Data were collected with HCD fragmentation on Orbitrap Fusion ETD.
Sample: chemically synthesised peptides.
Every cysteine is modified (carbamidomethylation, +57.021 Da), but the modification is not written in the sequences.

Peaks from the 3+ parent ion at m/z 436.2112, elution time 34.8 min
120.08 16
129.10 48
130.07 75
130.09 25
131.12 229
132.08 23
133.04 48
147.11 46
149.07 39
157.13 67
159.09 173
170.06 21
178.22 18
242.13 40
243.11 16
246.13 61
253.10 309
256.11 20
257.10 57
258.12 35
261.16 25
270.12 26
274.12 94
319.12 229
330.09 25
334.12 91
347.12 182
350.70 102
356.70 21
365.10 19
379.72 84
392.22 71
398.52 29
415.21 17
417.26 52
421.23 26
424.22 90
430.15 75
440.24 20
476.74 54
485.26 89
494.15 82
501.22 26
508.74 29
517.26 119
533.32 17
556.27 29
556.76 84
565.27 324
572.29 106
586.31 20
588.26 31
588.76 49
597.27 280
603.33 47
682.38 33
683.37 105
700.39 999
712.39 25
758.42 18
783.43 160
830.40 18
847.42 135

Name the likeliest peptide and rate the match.
LCWM[Oxidation]PWRNK (secure, 99%)

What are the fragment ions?
147.11 is y1 +K, 261.16 is y2 +N, 417.26 is y3 +R, 603.33 is y4 +W, 700.39 is y5 +P, 350.70 is y5++, 847.42 is y6 +M[Oxidation], 424.22 is y6++, 517.26 is y7++ +W, 597.27 is y8++ +C, 398.52 is y8+++, 274.12 is b2 +LC, 129.10 is y1-H2O, 130.09 is y1-NH3, 586.31 is y4-NH3, 683.37 is y5-NH3, 783.43 is y6-CH4SO, 830.40 is y6-NH3, 392.22 is y6-CH4SO++, 485.26 is y7-CH4SO++, 508.74 is y7-NH3++, 565.27 is y8-CH4SO++, 588.76 is y8-NH3++, 246.13 is a2, 319.12 is internal CW-CO, 334.12 is internal WM[Oxidation], 347.12 is internal CW, 440.24 is internal PWR, 494.15 is internal CWM[Oxidation], 133.04 is Imm-C(cam), 159.09 is Imm-W